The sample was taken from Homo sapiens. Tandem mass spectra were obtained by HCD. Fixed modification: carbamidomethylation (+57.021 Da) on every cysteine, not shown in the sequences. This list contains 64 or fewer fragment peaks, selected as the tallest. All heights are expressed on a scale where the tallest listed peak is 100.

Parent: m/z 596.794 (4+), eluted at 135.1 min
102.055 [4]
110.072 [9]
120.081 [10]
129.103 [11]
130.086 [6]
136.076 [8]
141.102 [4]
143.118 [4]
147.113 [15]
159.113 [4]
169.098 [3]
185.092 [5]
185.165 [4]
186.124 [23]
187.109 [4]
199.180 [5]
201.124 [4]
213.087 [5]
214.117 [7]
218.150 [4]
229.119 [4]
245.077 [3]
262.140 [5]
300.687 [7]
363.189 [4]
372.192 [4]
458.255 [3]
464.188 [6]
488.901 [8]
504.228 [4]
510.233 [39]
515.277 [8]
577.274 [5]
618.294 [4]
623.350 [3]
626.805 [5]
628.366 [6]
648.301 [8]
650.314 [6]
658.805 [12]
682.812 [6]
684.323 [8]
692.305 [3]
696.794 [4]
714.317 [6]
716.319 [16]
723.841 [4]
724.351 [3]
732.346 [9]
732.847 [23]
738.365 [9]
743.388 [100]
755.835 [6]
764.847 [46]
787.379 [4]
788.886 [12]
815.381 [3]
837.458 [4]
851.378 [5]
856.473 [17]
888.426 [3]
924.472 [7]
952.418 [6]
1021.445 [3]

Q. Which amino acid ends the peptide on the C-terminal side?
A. Lysine, written K.

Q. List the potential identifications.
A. GRIMGLDLPDGGHLTHGFM[Oxidation]TDK
Estimated confidence: 0.99
Also possible: -

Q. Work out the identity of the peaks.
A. [(147.113, "y1"), (262.140, "y2"), (363.189, "y3"), (714.317, "y6"), (851.378, "y7"), (952.418, "y8"), (658.805, "y12^2+"), (716.319, "y13^2+"), (764.847, "y14^2+"), (510.233, "y14^3+"), (724.351, "y20^3+"), (458.255, "b4"), (515.277, "b5"), (628.366, "b6"), (743.388, "b7"), (372.192, "b7^2+"), (856.473, "b8"), (129.103, "y1-H2O"), (130.086, "y1-NH3"), (650.314, "y6-CH4SO"), (787.379, "y7-CH4SO"), (888.426, "y8-CH4SO"), (626.805, "y12-CH4SO^2+"), (684.323, "y13-CH4SO^2+"), (732.847, "y14-CH4SO^2+"), (755.835, "y14-H2O^2+"), (185.092, "int PD-CO"), (201.124, "int LD-CO"), (213.087, "int PD"), (229.119, "int LD"), (464.188, "int PDGGH"), (577.274, "int PDGGHL"), (110.072, "immonium H"), (120.081, "immonium F")]